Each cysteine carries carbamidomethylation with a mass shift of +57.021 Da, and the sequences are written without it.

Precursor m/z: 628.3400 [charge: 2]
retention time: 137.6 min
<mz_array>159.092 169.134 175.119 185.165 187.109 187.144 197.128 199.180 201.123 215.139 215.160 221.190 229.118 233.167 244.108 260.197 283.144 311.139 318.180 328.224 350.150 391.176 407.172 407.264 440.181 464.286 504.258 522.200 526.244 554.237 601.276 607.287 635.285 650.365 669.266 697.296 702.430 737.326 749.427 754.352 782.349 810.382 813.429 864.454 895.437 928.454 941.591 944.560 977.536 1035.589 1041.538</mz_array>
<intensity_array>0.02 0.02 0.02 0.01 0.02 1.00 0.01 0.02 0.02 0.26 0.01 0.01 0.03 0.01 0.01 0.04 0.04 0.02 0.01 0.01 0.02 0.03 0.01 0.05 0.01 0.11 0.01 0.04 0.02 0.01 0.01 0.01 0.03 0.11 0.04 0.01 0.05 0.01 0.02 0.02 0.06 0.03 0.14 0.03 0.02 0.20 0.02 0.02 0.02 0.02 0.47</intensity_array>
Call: TILDYWGFIK, probability 0.99
Elemental formula: C63H90N12O15
Mass error: +0.5 ppm
Cleavages seen: 7 of 9
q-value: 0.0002
Protein match: Cytoplasmic axial filament protein (cafA, O67311)
Organism: Aquifex aeolicus
Measured neutral mass: 1254.665 Da
Residues the ladder does not order: T1-I2, I9-K10
Identified fragments: 260.197 -> y2, 407.264 -> y3, 464.286 -> y4, 650.365 -> y5, 813.429 -> y6, 928.454 -> y7, 1041.538 -> y8, 215.139 -> b2, 328.224 -> b3, 197.128 -> b2-H2O, 187.144 -> a2, 201.123 -> int. LD-CO, 229.118 -> int. LD, 244.108 -> int. WG, 318.180 -> int. GFI, 350.150 -> int. YW, 391.176 -> int. WGF, 407.172 -> int. YWG, 504.258 -> int. WGFI, 522.200 -> int. DYWG, 554.237 -> int. YWGF, 159.092 -> immonium W
Probable co-eluting peptide: CPPGVEGIVIDVQVFTR, 3+, precursor 629.33. Ions: 175.119 -> y1, 697.296 -> b7, 749.427 -> y6, 810.382 -> b8, 864.454 -> y7, 977.536 -> y8

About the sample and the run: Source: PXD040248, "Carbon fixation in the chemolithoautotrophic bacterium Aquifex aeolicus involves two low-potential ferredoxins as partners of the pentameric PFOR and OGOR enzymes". Material from Aquifex aeolicus was analysed. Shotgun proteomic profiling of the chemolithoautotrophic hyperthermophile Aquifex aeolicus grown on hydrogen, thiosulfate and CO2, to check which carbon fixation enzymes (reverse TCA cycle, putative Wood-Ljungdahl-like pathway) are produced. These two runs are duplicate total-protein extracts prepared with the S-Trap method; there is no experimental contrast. Digest: trypsin. Acquisition details: instrument Q Exactive, fragmentation HCD.